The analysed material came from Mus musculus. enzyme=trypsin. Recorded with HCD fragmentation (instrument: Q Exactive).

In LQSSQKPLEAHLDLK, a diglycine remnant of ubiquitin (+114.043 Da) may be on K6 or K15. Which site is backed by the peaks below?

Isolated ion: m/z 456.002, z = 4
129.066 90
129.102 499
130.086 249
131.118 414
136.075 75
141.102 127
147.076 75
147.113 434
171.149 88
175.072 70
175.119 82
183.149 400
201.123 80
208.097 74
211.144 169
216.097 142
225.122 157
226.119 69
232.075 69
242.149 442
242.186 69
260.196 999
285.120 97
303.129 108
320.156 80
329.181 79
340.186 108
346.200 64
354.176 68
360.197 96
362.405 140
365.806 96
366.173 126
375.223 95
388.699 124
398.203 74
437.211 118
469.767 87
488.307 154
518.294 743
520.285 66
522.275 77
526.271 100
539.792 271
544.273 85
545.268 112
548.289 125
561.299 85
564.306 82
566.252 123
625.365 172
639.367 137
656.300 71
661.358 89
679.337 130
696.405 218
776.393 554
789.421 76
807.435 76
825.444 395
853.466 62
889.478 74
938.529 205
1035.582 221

The site of modification is K6; the peptide is LQSSQK(+114.04)PLEAHLDLK. The site that agrees with y(1) at 147.113, y(2) at 260.196 and y(9)(2+) at 518.294 is K6 and not K15.

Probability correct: 0.99
Fragment annotation: 129.102 y(1)-H2O; 130.086 y(1)-NH3; 147.076 int(SS-CO); 147.113 y(1); 175.072 int(SS); 183.149 int(PL-CO); 211.144 int(PL); 216.097 int(QS); 225.122 b(2)-NH3; 242.149 b(2); 242.186 y(2)-H2O; 260.196 y(2); 285.120 int(QSS-H2O); 303.129 int(QSS); 329.181 b(3); 340.186 int(PLE); 375.223 y(3); 398.203 b(4)-H2O; 437.211 int(AHLD); 469.767 y(8)(2+); 488.307 y(4); 518.294 y(9)(2+); 544.273 b(5); 545.268 int(SSQK(+114.04)); 625.365 y(5); 639.367 y(10)(2+); 696.405 y(6); 807.435 y(7)-H2O; 825.444 y(7); 938.529 y(8); 1035.582 y(9)